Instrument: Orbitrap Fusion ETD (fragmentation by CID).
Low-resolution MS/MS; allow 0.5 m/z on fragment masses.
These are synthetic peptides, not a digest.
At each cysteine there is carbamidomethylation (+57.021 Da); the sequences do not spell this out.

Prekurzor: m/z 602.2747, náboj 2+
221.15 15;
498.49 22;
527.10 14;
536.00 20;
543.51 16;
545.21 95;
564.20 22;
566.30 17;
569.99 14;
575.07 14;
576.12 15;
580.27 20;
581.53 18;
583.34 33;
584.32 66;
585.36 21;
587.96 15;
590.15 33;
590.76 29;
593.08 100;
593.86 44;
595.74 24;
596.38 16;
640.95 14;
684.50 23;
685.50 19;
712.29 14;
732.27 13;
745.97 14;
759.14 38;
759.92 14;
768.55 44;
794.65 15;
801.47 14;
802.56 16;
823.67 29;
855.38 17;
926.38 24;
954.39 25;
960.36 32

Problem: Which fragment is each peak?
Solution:
- 221.15: y2
- 960.36: y9
- 545.21: y10^2+
- 583.34: b5
- 712.29: b6
- 926.38: b8
- 566.30: b5-NH3
- 593.08: precursor-H2O^2+

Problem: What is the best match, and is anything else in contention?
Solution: DKPEIEDVGSD (very high)

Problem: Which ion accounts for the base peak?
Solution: Ion: precursor-H2O^2+. m/z: 593.08. Corresponds to the whole peptide after loss of water.